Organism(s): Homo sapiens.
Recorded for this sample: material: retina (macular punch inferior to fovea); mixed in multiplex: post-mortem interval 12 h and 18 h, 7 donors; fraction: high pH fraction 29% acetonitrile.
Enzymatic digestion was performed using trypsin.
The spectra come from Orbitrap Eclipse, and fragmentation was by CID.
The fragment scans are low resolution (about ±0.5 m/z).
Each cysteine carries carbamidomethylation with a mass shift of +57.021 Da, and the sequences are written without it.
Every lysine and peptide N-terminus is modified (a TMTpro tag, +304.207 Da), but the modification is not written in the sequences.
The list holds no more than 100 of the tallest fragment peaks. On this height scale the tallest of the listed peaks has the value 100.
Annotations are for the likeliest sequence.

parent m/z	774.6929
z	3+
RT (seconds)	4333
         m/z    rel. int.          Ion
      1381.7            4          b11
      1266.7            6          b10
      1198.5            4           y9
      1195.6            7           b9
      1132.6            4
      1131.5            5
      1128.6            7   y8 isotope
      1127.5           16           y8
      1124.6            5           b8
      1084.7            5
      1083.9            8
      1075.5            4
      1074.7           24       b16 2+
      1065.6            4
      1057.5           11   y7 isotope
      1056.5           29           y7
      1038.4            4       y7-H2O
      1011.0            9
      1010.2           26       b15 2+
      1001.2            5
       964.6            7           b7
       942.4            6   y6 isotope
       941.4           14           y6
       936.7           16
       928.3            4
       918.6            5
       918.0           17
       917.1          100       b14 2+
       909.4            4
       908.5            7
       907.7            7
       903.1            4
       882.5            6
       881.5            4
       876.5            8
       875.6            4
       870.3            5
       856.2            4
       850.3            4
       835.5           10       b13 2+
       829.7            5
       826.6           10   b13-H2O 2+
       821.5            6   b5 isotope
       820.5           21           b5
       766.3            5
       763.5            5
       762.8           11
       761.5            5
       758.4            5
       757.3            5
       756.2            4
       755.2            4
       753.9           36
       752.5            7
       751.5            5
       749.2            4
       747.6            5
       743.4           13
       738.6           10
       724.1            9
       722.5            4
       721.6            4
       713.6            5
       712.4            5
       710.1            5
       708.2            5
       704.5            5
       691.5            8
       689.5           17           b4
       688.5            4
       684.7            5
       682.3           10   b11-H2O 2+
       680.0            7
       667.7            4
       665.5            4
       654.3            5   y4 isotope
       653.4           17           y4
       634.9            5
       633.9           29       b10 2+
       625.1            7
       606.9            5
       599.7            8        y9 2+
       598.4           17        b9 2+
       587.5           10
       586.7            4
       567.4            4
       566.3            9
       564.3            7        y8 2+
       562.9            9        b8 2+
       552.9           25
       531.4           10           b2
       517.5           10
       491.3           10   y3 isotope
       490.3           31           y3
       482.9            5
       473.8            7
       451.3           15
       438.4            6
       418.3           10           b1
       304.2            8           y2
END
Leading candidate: LLGTMSGCAADCQYWER - secure
Elemental formula: C92[13C]7H153N25[15N]2O31S3; Error: +0.2 ppm; Share of listed intensity explained: 52%; Cleavages seen: 13 of 16; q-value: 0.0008; Protein match: Proteasome subunit beta type-8 (PSMB8, P28062); Location: 113-129; Neutral mass: 2321.057 Da; Termini: one end was not made by the enzyme; Residues whose order the peaks leave open: G3-T4, S6-G7, C12-Q13